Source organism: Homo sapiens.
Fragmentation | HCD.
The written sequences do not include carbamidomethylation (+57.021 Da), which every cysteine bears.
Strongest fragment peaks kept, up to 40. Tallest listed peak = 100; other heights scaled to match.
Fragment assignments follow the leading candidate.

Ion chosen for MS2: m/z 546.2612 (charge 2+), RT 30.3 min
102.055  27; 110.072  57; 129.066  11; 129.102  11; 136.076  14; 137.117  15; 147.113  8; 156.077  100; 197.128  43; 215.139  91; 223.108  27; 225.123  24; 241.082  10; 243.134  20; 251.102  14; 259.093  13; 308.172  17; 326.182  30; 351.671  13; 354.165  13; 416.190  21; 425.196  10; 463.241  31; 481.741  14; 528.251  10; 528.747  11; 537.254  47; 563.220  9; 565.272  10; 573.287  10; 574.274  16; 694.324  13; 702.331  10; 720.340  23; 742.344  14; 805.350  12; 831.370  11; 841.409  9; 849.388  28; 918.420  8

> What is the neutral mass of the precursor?
M = (m/z − 1.00728) × 2 = 1090.508 Da.

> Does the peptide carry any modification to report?
Modifications to report: none.

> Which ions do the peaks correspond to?
156.077,y1 +H
326.182,y3 +GI
463.241,y4 +H
720.340,y6 +EQ
849.388,y7 +E
425.196,y7^2+
481.741,y8^2+ +L
243.134,b2 +EL
308.172,y3-H2O
574.274,y5-NH3
702.331,y6-H2O
351.671,y6-H2O^2+
831.370,y7-H2O
416.190,y7-H2O^2+
225.123,b2-H2O
354.165,b3-H2O
805.350,b7-H2O
918.420,b8-H2O
102.055,a1
215.139,a2
537.254,parent-H2O^2+
241.082,int EE-H2O
259.093,int EE
110.072,Imm-H

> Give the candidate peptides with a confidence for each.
{"ELEEQHGIH": "near certain, 99%"}

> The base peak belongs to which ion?
The peak at m/z 156.077 is assigned to y1, which represents the last residue (H), charge 1+.

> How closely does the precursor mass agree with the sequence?
Calculated m/z 546.2594 implies an error of +3.2 ppm.

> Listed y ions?
y1, y3, y4, y6, y7 and y8.